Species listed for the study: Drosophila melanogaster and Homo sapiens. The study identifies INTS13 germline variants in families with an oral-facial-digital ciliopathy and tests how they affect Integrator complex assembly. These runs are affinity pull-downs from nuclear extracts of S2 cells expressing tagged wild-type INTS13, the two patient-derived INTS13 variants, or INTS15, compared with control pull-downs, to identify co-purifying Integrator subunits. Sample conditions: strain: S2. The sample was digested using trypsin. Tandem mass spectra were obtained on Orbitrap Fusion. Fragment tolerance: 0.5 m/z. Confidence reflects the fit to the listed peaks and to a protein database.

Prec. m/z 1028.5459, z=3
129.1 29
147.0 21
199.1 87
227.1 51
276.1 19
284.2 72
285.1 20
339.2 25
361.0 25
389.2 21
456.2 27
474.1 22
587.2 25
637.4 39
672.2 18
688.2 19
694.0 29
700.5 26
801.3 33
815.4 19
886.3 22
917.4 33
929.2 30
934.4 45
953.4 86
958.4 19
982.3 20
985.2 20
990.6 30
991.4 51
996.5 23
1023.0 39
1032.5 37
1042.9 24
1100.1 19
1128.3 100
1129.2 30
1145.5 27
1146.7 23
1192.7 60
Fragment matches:
y(1)+ +K 147.0
y(2)+ +E 276.1
y(3)+ +L 389.2
y(8)+ 917.4
y(9)+ +D 1032.5
y(10)+ +L 1145.5
y(11)++ +K 637.4
y(12)++ +L 694.0
y(14)++ +NE 815.4
y(16)++ +KV 929.2
y(18)++ +ID 1042.9
y(19)++ +L 1100.1
y(20)++ +G 1128.3
y(21)++ +E 1192.7
y(25)+++ 934.4
y(26)+++ +G 953.4
b(2)+ +LL 227.1
b(3)+ +G 284.2
b(6)+ +MGD 587.2
b(7)+ +I 700.5
y(1)-H2O+ 129.1
a(2)+ 199.1
Putative peptide: LLGMGDIEGLIDKVNELKLDGNDELLEK (confident)
Modifications: none
Elemental formula: C134H227N33O47S
Calculated mass: 3082.6108 Da
Precursor mass error: +1.6 ppm
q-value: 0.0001
Protein match: Signal recognition particle 54 kDa protein (Srp54k, Q8T3P8)
Species: Drosophila melanogaster